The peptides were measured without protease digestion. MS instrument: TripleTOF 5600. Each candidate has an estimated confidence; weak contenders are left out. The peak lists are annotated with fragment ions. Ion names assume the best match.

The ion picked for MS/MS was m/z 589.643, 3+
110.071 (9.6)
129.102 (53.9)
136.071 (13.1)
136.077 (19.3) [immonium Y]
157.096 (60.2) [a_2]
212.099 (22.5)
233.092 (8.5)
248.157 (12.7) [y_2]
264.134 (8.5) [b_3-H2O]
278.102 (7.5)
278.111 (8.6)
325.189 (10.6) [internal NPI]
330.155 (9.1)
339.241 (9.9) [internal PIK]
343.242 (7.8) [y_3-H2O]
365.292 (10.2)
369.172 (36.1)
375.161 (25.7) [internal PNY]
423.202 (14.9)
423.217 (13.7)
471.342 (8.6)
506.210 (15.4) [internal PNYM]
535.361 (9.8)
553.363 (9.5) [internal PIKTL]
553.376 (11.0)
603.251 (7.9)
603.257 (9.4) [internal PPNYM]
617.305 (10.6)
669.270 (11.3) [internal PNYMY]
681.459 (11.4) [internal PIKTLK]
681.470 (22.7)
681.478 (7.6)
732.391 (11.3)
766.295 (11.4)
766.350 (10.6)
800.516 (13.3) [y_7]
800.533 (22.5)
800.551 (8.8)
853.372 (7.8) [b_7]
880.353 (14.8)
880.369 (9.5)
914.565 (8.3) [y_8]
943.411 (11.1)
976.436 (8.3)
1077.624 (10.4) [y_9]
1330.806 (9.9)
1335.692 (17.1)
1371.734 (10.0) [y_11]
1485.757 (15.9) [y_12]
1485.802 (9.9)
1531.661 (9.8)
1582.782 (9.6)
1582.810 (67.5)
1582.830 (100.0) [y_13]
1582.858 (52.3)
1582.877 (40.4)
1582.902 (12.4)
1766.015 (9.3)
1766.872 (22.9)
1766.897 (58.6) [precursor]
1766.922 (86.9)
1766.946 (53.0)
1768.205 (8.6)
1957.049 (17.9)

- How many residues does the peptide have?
  15 residues long.

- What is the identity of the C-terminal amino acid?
  Threonine [T].

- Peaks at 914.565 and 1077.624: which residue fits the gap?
  A residue mass of 163.063, that of tyrosine (Y), matches the observed gap of 163.059.

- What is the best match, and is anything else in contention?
  1. SPPNYMYNPIKTLKT: 99%

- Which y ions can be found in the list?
  y2, y7, y8, y9, y11, y12 and y13.

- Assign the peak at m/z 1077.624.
  The peak at m/z 1077.624 is assigned to y_9, which represents the last 9 residues (YNPIKTLKT), charge 1+.

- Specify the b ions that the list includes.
  b7.

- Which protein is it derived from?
  UDP-glucuronic acid decarboxylase 1 (UXS1, Q8NBZ7), residues 164 to 178.